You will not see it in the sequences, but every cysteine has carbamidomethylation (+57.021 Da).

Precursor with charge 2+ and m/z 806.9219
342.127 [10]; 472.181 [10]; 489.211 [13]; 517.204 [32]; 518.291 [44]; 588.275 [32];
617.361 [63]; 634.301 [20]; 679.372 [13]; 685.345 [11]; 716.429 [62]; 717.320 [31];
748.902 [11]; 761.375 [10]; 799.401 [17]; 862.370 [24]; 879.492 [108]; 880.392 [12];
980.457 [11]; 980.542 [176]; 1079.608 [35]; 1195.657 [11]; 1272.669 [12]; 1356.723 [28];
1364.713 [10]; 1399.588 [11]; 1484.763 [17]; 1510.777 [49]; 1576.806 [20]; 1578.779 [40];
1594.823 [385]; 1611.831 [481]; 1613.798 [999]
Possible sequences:
1. QQYNVTYVVK[hydroxyisobutyryl]ER (0.85)
Modified residues: hydroxyisobutyrylation on K10; Molecular formula: C72H113N19O23; Intensity explained: 21%; Cleavages seen: 8 of 11; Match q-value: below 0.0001; Protein: Filamin-B (Flnb, Q80X90); Protein positions: 2567-2578
Peak assignments:
342.127 [10] "unknown"; 472.181 [10] "unknown"; 489.211 [13] "unknown"; 517.204 [32] "b4-NH3"; 518.291 [44] "y3"; 588.275 [32] "unknown";
617.361 [63] "y4"; 634.301 [20] "unknown"; 679.372 [13] "unknown"; 685.345 [11] "unknown"; 716.429 [62] "y5"; 717.320 [31] "b6-NH3";
748.902 [11] "unknown"; 761.375 [10] "unknown"; 799.401 [17] "unknown"; 862.370 [24] "unknown"; 879.492 [108] "y6"; 880.392 [12] "unknown";
980.457 [11] "unknown"; 980.542 [176] "y7"; 1079.608 [35] "y8"; 1195.657 [11] "unknown"; 1272.669 [12] "unknown"; 1356.723 [28] "y10";
1364.713 [10] "unknown"; 1399.588 [11] "unknown"; 1484.763 [17] "y11"; 1510.777 [49] "unknown"; 1576.806 [20] "unknown"; 1578.779 [40] "unknown";
1594.823 [385] "unknown"; 1611.831 [481] "unknown"; 1613.798 [999] "unknown"

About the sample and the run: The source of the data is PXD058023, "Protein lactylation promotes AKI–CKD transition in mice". In terms of species, the sample is from Mus musculus. Sample details: material: kidney. The proteins were cleaved with trypsin. The mass spectrometer was timsTOF Pro. Where isotope peaks gave a fragment's charge, it was converted to its singly charged m/z.